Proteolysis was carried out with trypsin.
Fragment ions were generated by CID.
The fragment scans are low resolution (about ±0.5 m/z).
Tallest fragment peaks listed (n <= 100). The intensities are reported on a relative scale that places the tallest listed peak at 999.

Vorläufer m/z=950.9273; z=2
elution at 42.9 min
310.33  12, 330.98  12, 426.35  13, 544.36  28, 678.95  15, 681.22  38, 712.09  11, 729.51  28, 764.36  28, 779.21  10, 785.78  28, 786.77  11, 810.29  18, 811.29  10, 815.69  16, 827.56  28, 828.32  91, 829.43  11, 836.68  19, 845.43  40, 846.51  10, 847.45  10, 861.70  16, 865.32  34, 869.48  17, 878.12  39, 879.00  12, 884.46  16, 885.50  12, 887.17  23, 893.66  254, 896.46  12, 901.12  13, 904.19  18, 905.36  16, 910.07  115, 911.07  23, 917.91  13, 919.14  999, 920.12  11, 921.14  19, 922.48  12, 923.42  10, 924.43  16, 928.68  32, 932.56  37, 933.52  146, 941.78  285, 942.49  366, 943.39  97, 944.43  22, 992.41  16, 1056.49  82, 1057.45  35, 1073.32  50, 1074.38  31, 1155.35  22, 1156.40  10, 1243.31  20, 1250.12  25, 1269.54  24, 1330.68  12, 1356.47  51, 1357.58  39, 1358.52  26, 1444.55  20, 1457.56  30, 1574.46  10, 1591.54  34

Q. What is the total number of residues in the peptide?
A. Number of residues: 17.

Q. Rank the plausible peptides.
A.
* DGGTLTSNVIDM[Oxidation]HSM[Oxidation]YK (99%)

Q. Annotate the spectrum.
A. 544.36 is y4, 681.22 is y5, 828.32 is y6, 1155.35 is y9, 1269.54 is y10, 1356.47 is y11, 1457.56 is y12, 729.51 is y12++, 785.78 is y13++, 893.66 is y16++, 845.43 is b9, 1073.32 is b11, 1591.54 is b15, 1056.49 is y8 or b11-NH3, 941.78 is precursor-H2O++, 829.43 is y6 isotope, 846.51 is b9 isotope, 1074.38 is b11 isotope, 1156.40 is y9 isotope

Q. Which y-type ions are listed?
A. y4, y5, y6, y9, y10, y11, y12, y13 and y16.

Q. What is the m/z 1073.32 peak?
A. The peak at m/z 1073.32 comes from b11, that is, the first 11 residues (DGGTLTSNVID), charge 1+.

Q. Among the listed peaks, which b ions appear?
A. b9, b11 and b15.